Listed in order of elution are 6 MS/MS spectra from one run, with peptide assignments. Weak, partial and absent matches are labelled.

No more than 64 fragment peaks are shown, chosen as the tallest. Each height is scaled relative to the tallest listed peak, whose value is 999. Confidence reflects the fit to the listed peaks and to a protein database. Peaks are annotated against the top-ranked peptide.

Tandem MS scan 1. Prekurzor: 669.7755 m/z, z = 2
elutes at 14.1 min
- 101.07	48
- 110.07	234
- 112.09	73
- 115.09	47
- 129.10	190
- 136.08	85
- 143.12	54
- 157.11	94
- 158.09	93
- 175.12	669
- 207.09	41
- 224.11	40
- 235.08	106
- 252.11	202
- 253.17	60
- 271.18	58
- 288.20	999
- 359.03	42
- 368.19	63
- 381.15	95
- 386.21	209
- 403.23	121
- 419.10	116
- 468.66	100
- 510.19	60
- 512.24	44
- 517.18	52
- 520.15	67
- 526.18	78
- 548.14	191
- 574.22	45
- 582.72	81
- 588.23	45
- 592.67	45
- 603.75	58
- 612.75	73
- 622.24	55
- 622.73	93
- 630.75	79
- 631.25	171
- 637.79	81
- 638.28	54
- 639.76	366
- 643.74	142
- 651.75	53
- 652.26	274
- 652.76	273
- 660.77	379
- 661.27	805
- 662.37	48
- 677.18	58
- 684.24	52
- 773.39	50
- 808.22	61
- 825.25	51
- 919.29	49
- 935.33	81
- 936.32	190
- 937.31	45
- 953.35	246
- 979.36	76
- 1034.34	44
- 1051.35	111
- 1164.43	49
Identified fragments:
175.12 y1 +R
288.20 y2 +L
403.23 y3 +D
662.37 y5 +MK
612.75 y9^2+
252.11 b2 +NH
419.10 b3 +E(+37.95)
548.14 b4 +E
677.18 b5 +E
808.22 b6 +M
936.32 b7 +K
468.66 b7^2+
1051.35 b8 +D
526.18 b8^2+
1164.43 b9 +L
582.72 b9^2+
157.11 y1-H2O
158.09 y1-NH3
271.18 y2-NH3
386.21 y3-NH3
603.75 y9-H2O^2+
235.08 b2-NH3
919.29 b7-NH3
224.11 a2
520.15 a4
660.77 parent-H2O^2+
661.27 parent-NH3^2+
110.07 imm. H
112.09 imm. R-NH3
Possible sequences:
#1 NHEEEMKDLR and a calcium ion in place of two protons (+37.947 Da), position not fixed by the fragments (good)
Precursor neutral mass: 1337.536 Da

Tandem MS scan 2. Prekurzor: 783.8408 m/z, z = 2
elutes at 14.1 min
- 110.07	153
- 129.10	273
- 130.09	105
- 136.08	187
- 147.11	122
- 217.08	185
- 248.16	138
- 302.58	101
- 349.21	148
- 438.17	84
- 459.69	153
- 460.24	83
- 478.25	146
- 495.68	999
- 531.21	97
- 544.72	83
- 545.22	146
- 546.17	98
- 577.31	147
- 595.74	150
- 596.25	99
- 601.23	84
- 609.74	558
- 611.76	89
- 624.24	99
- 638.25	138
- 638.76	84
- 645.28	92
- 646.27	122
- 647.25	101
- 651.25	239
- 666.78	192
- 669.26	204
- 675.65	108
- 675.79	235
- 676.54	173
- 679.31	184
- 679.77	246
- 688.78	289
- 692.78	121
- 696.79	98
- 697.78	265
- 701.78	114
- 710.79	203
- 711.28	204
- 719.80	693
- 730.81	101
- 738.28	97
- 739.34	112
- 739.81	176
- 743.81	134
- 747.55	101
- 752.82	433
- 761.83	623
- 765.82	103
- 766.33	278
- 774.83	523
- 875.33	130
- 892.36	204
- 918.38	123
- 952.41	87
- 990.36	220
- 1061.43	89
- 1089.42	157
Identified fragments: none
Possible sequences: unknown
Precursor neutral mass: 1565.667 Da

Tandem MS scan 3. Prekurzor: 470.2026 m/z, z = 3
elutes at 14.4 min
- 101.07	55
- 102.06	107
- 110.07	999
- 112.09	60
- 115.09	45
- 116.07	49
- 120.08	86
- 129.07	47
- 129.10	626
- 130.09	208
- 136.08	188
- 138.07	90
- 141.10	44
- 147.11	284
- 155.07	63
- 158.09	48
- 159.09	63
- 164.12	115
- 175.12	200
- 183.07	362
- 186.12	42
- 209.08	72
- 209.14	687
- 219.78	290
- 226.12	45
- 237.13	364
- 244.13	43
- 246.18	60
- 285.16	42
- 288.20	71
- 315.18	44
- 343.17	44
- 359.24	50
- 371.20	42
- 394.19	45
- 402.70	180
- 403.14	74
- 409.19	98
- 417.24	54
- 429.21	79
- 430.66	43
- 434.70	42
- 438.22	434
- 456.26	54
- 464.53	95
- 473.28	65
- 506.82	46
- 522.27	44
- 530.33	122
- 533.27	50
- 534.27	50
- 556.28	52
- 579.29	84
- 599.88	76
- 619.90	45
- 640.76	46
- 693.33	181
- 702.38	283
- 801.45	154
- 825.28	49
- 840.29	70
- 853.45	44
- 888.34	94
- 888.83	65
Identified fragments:
175.12 y1 +R
288.20 y2 +L
359.24 y3 +A
473.28 y4 +N
640.76 y10^2+
403.14 b6^2+
158.09 y1-NH3
456.26 y4-NH3
226.12 b2-NH3
464.53 parent-NH3^3+
102.06 imm. E
110.07 imm. H
112.09 imm. R-NH3
Possible sequences:
#1 KNHEEEMNALR + a calcium ion in place of two protons (+37.947 Da) (site open) (fair)
Precursor neutral mass: 1407.586 Da

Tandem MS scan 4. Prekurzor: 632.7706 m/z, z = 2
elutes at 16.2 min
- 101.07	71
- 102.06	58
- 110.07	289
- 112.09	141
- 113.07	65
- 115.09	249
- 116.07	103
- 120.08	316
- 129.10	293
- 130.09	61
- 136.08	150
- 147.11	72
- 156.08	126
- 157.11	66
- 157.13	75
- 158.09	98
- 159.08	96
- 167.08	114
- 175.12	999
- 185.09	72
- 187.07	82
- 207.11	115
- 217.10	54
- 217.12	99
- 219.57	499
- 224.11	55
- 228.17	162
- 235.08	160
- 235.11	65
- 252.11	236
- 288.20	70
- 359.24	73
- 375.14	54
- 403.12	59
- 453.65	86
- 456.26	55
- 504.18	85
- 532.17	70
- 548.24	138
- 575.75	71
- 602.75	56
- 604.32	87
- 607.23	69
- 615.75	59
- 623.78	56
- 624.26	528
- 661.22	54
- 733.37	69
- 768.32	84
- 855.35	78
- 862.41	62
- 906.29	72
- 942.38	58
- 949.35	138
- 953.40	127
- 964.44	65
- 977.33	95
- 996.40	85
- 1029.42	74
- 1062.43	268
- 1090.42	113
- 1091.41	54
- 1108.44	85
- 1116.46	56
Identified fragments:
175.12 y1 +R
288.20 y2 +L
359.24 y3 +A
604.32 y5 +MN
733.37 y6 +E
575.75 y9^2+ +HEE(+21.98)
252.11 b2 +NH
532.17 b4 +EE(+21.98)
661.22 b5 +E
906.29 b7 +MN
453.65 b7^2+
977.33 b8 +A
1090.42 b9 +L
157.11 y1-H2O
158.09 y1-NH3
456.26 y4-NH3
996.40 y8-NH3
235.08 b2-NH3
224.11 a2
504.18 a4
949.35 a8
1062.43 a9
624.26 parent-NH3^2+
102.06 imm. E
110.07 imm. H
112.09 imm. R-NH3
Possible sequences:
#1 NHEEEMNALR with a sodium ion in place of a proton (+21.982 Da) (unlocalised) (good)
Precursor neutral mass: 1263.527 Da

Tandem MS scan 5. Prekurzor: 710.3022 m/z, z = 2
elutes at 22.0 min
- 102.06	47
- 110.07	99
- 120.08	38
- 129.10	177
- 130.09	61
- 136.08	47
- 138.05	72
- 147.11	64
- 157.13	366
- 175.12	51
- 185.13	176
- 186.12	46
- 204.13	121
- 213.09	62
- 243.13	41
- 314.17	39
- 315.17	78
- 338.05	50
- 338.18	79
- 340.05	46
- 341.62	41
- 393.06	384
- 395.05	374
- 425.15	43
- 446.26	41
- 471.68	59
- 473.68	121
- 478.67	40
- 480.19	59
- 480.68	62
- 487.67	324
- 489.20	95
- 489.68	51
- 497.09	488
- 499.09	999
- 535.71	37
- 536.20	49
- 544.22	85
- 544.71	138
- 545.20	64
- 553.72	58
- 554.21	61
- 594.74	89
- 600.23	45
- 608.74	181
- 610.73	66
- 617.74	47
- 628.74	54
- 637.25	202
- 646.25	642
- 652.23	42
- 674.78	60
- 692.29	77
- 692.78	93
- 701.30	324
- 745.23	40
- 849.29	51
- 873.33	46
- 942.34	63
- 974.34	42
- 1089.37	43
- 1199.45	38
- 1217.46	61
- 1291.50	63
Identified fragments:
147.11 y1 +K
204.13 y2 +G
446.26 y4 +LE
489.20 y8^2+
553.72 y9^2+ +E
674.78 y11^2+ +LE
185.13 b2 +AL
314.17 b3 +E
974.34 b8
129.10 y1-H2O
130.09 y1-NH3
186.12 y2-H2O
315.17 y3-H2O
873.33 y7-NH3
480.19 y8-H2O^2+
480.68 y8-NH3^2+
544.71 y9-H2O^2+
1217.46 y10-H2O
1199.45 b10-NH3
157.13 a2
701.30 parent-H2O^2+
102.06 imm. E
136.08 imm. Y
Possible sequences:
#1 ALEESNYELEGK with a calcium ion in place of two protons (+37.947 Da); the site is not settled (good)
Precursor neutral mass: 1418.590 Da

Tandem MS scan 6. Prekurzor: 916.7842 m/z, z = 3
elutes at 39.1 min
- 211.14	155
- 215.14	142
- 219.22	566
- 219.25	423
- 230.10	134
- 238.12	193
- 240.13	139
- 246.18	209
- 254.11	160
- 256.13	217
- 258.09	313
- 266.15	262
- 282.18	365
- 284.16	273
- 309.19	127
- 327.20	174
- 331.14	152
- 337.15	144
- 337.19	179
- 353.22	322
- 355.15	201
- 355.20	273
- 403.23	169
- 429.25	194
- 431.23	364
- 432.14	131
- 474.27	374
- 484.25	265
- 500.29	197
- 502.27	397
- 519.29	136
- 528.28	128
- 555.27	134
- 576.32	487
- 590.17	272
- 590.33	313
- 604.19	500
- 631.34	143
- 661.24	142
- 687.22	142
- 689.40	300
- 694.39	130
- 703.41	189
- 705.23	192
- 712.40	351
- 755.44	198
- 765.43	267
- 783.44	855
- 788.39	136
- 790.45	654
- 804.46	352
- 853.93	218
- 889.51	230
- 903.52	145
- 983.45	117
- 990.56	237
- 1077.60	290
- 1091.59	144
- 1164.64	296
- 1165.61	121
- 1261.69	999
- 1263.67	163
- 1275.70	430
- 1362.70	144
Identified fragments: none
Possible sequences: unidentified
Precursor neutral mass: 2747.331 Da

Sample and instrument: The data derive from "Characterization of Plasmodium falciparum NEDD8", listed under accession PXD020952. Taxon: Plasmodium falciparum D10. The sample: strain: D10; material: asexual erythrocytic stage parasites (saponin-isolated); genotype: expressing HA-tagged PfNEDD8; treatment: anti-HA immunoprecipitation; medium: RPMI1640-albumax in human erythrocytes; time: asynchronous culture; extract: anti-HA immunoprecipitate, in-gel trypsin digest. Digest: trypsin. Run on Q Exactive HF, fragmented with HCD.